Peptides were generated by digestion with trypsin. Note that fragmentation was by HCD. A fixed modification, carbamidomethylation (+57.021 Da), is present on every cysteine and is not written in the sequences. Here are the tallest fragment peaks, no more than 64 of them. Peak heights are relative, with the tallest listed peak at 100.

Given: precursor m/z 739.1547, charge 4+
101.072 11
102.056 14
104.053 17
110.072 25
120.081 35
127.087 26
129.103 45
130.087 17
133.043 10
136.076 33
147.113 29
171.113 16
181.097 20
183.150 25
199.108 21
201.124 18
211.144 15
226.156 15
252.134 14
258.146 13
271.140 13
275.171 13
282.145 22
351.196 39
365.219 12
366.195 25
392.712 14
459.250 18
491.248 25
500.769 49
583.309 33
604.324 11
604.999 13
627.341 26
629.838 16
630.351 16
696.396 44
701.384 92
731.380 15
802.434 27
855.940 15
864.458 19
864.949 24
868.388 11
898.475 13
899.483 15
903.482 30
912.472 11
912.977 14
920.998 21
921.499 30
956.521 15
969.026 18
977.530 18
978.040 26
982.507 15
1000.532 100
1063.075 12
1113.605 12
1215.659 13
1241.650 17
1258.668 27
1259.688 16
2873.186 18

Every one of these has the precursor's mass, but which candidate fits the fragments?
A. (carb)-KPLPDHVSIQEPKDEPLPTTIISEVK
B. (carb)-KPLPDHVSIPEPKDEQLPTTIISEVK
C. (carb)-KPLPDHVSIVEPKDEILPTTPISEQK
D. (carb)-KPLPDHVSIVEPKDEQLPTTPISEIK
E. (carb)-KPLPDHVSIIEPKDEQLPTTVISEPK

C, which is (carb)-KPLPDHVSIVEPKDEILPTTPISEQK. Matched b and y ions by option: 6 for A, 5 for B, 20 for C, 8 for D and 5 for E.

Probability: 99%
Identified fragments: 101.072: immonium Q, 102.056: immonium E, 110.072: immonium H, 129.103: y1-H2O, 130.087: y1-NH3, 147.113: y1, 171.113: int. PT-CO, 181.097: int. PT-H2O, 183.150: int. PL-CO, 199.108: int. PT, 201.124: int. SI, 211.144: int. PL, 226.156: int. PK, 252.134: b2-NH3, 258.146: y2-NH3, 275.171: y2, 351.196: y6²⁺, 365.219: b3-NH3, 366.195: b6²⁺, 392.712: y7-H2O²⁺, 459.250: b8²⁺, 491.248: y4, 500.769: y9²⁺, 583.309: int. PKDEI, 604.324: y5, 629.838: b11²⁺, 696.396: int. PKDEIL, 701.384: y6, 731.380: b6, 802.434: y7, 855.940: b15-NH3²⁺, 864.458: b15²⁺, 899.483: b8-H2O, 903.482: y8, 912.472: b16-NH3²⁺, 912.977: y16²⁺, 920.998: b16²⁺, 921.499: b16²⁺ M+1, 969.026: b17-NH3²⁺, 977.530: b17²⁺, 982.507: y9-H2O, 1000.532: y9, 1113.605: y10, 1241.650: b11-NH3, 1258.668: b11